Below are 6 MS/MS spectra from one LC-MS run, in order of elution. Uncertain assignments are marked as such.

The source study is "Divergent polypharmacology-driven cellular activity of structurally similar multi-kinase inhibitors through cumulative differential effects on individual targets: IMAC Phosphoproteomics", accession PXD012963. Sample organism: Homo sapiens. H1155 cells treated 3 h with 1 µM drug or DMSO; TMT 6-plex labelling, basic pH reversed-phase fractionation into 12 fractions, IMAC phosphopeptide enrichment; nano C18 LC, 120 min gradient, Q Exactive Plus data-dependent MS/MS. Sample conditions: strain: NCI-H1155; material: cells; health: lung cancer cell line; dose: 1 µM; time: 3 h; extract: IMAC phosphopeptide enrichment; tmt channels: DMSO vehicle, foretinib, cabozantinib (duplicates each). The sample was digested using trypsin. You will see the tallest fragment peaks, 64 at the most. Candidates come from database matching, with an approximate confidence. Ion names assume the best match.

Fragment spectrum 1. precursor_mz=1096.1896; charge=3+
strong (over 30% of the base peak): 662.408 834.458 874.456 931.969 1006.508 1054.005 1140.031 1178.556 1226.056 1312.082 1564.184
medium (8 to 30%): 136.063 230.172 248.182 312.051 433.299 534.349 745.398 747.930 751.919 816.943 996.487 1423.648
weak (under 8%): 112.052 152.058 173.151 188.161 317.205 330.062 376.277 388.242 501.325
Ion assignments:
ion	m/z
y1 +K(+229.16)	376.277
y2 +G	433.299
y3 +T	534.349
y5 +GA	662.408
y7 +GD	834.458
y9 +GD	1006.508
y11 +GD	1178.556
b1 +(+229.16)-S	317.205
b2 +A	388.242
b3 +L	501.325
b5 +ED	745.398
b9++	751.919
cleaved tag	230.172
Assignment: (+229.16)-SALEDK(+229.16)ERDEDDEDGDGDGDGATGK(+229.16) with an M+3 precursor - confident, 99%
Modifications: a TMT 6/10/11-plex tag on the N-terminus, a TMT 6/10/11-plex tag on K6 and a TMT 6/10/11-plex tag on K25
Cleavages seen: 12 of 24

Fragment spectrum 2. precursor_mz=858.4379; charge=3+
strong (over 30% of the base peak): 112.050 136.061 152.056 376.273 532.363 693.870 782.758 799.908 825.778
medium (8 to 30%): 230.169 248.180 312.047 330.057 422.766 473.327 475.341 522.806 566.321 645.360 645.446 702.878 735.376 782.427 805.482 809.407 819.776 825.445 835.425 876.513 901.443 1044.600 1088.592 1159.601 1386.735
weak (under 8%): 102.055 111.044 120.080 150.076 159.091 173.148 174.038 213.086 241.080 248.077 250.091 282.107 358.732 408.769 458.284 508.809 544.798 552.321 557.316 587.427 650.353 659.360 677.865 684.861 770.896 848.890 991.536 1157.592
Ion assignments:
ion	m/z
y1 +K(+229.16)	376.273
y2 +V	475.341
y3 +G	532.363
y4 +L	645.446
y5 +C(+57.02)	805.482
y6 +A	876.513
y7 +D	991.536
y8 +P	1088.592
y8++	544.798
b1 +(+229.16)-K(+229.16)	587.427
b3++ +QE	422.766
b4++ +A	458.284
b5 +E	1044.600
b5++	522.806
b6++ +S	566.321
b7++ +W	659.360
b10++ +S(+79.97)PD	848.890
b6-H2O++	557.316
b7-H2O++	650.353
b8-H3PO4	1386.735
b8-H3PO4++	693.870
b10-H3PO4++	799.908
b11-H3PO4++	835.425
p-H3PO4+++	825.445
internal PD	213.086
imm. E	102.055
imm. W	159.091
cleaved tag	230.169
p-H3PO4+++ iso1	825.778
Assignment: (+229.16)-K(+229.16)QEAESWS(+79.97)PDAC(+57.02)LGVK(+229.16) with an M+1 precursor - fairly confident, 85%; alternatively (+229.16)-K(+229.16)QEAES(+79.97)WSPDAC(+57.02)LGVK(+229.16) with an M+1 precursor - doubtful, 10%
Same sequence; the site is what is uncertain.
Modifications: a TMT 6/10/11-plex tag on the N-terminus, a TMT 6/10/11-plex tag on K1, phosphorylation on S8, carbamidomethylation on C12 and a TMT 6/10/11-plex tag on K16
Cleavages seen: 14 of 15
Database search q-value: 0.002

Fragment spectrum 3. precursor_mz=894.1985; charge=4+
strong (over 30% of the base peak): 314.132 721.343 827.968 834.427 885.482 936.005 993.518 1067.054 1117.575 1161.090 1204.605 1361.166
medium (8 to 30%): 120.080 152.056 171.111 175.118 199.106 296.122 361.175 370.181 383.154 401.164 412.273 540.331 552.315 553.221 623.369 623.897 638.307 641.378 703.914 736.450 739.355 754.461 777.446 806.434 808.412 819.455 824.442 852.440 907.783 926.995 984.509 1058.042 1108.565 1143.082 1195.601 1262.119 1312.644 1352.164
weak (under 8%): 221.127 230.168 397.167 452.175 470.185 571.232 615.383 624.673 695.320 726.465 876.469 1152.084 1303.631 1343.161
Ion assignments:
ion	m/z
y1 +R	175.118
y9++	623.897
y10++ +C(+57.02)	703.914
y11++ +F	777.446
y12++ +T	827.968
y12+++	552.315
y13++ +D	885.482
y14++ +T	936.005
y15++ +D	993.518
y16++ +F	1067.054
y17++ +T	1117.575
y18++ +S	1161.090
y19++ +S	1204.605
y20++ +D	1262.119
y21++ +T	1312.644
y22++ +P	1361.166
y22+++	907.783
b1 +(+229.16)-S(+79.97)	397.167
b3 +LQ	638.307
b4 +T	739.355
b5 +L	852.440
y9-NH3++	615.383
y12-NH3++	819.455
y13-H2O++	876.469
y14-H2O++	926.995
y15-H2O++	984.509
y16-H2O++	1058.042
y17-H2O++	1108.565
y18-H2O++	1152.084
y19-H2O++	1195.601
y21-H2O++	1303.631
y22-H2O++	1352.164
b2-H3PO4	412.273
b3-H3PO4	540.331
b4-H3PO4	641.378
b4-H2O	721.343
b5-H3PO4	754.461
b5-H2O	834.427
a5	824.442
internal VA	171.111
internal PT	199.106
internal PTD-H2O	296.122
internal PTD	314.132
internal PTDS	401.164
imm. F	120.080
cleaved tag	230.168
Assignment: (+229.16)-S(+79.97)LQTLPTDSSTFDTDTFC(+57.02)PPRPK(+229.16)PVAR with an M+1 precursor - confident, 99%
Modifications: a TMT 6/10/11-plex tag on the N-terminus, phosphorylation on S1, carbamidomethylation on C18 and a TMT 6/10/11-plex tag on K23
Cleavages seen: 18 of 26
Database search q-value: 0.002

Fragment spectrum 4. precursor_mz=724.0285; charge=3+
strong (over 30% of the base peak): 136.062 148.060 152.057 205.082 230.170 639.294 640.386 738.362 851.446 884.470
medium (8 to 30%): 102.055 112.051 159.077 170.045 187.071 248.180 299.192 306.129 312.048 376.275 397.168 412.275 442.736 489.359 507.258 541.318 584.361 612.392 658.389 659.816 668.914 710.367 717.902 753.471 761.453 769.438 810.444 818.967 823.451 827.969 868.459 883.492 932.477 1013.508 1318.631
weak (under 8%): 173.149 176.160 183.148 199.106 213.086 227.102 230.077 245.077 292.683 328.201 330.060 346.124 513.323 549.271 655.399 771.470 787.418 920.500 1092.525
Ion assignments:
ion	m/z
y1 +E	148.060
y2 +G	205.082
y3 +T	306.129
y8	1092.525
y10 +PE	1318.631
y10++	659.816
b1 +(+229.16)-S(+79.97)	397.168
b3 +LE	639.294
b4 +V	738.362
b5 +I	851.446
b8++ +PEK(+229.16)	717.902
b10++ +AN	810.444
b12++ +DE	932.477
y2-H2O	187.071
b2-H3PO4	412.275
b3-H3PO4	541.318
b4-H3PO4	640.386
b5-H3PO4	753.471
b8-H3PO4++	668.914
b10-H3PO4++	761.453
b11-H3PO4++	818.967
b12-H3PO4++	883.492
a4	710.367
a5	823.451
internal TG	159.077
internal PE-CO	199.106
internal PE	227.102
internal ND	230.077
internal DE	245.077
internal DET	346.124
internal PEK(+229.16)	584.361
internal PEK(+229.16)A	655.399
internal PEK(+229.16)AN	769.438
internal PEK(+229.16)AND	884.470
imm. E	102.055
cleaved tag	230.170
Assignment: (+229.16)-S(+79.97)LEVIPEK(+229.16)ANDETGE with an M+1 precursor - confident, 99%
Modifications: a TMT 6/10/11-plex tag on the N-terminus, phosphorylation on S1 and a TMT 6/10/11-plex tag on K8
Cleavages seen: 10 of 14
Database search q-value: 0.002

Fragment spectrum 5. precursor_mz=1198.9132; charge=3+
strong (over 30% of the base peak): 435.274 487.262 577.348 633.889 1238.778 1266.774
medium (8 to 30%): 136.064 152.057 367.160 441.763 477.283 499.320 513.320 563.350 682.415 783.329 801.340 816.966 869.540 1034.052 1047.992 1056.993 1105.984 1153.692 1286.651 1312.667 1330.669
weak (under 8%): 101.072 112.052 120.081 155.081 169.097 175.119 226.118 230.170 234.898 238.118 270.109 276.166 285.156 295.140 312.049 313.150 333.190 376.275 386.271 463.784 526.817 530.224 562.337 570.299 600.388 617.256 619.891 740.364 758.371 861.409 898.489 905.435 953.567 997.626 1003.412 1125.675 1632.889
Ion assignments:
ion	m/z
y1 +R	175.119
y2 +T	276.166
y3 +G	333.190
y5 +PG	487.262
b1 +(+229.16)-R	386.271
b6	869.540
b6++	435.274
b7++ +G	463.784
b8++ +V	513.320
b9 +Q	1153.692
b9++	577.348
b10 +L	1266.774
b10++	633.889
b11++ +P	682.415
b14++ +PGD	816.966
y6-H3PO4	570.299
y8-H3PO4	758.371
y14-H3PO4	1330.669
b18-H3PO4++	1034.052
b23-H2O++	1286.651
a10	1238.778
internal PG	155.081
internal PGD	270.109
internal GVQ	285.156
internal PGGT	313.150
internal PPGD	367.160
internal PPGDY	530.224
internal PPGDYS	617.256
imm. Q	101.072
imm. F	120.081
cleaved tag	230.170
Assignment: (+229.16)-RVVLGDGVQLPPGDYSTT(+79.97)PGGTLFSTT(+79.97)PGGTR with an M+2 precursor - tentative, 60%; alternatively (+229.16)-RVVLGDGVQLPPGDYS(+79.97)TTPGGTLFSTT(+79.97)PGGTR with an M+2 precursor - doubtful, 20%; alternatively (+229.16)-RVVLGDGVQLPPGDYST(+79.97)TPGGTLFSTT(+79.97)PGGTR with an M+2 precursor - doubtful, 10%
Same sequence; the site is what is uncertain.

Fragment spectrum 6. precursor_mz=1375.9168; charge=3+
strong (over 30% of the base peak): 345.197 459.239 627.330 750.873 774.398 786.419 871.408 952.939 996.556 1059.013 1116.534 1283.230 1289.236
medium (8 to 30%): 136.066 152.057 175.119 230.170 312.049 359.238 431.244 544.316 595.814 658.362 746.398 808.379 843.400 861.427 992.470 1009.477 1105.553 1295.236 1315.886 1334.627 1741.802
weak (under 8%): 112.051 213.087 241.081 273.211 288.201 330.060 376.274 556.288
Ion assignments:
ion	m/z
y1 +R	175.119
y2 +I	288.201
y3 +A	359.238
y5 +GQ	544.316
y6 +N	658.362
y7 +Q	786.419
y9 +PL	996.556
b1 +(+229.16)-D	345.197
b2 +N	459.239
b3 +P	556.288
b4 +A	627.330
b5 +F	774.398
b6 +S	861.427
b7 +M	992.470
b8 +L	1105.553
b10 +ND	1334.627
a2	431.244
a5	746.398
cleaved tag	230.170
Assignment: (+229.16)-DNPAFSMLNDS(+79.97)DDDVIYGS(+79.97)DYEEM(+15.99)PLQNGQAIR with an M+1 precursor - tentative, 45%; alternatively (+229.16)-DNPAFSMLNDS(+79.97)DDDVIYGSDY(+79.97)EEM(+15.99)PLQNGQAIR with an M+1 precursor - doubtful, 15%; alternatively (+229.16)-DNPAFSMLNDSDDDVIYGS(+79.97)DY(+79.97)EEM(+15.99)PLQNGQAIR with an M+1 precursor - doubtful, 15%; alternatively (+229.16)-DNPAFSMLNDS(+79.97)DDDVIY(+79.97)GSDYEEM(+15.99)PLQNGQAIR with an M+1 precursor - doubtful, 10%
Same sequence; the site is what is uncertain.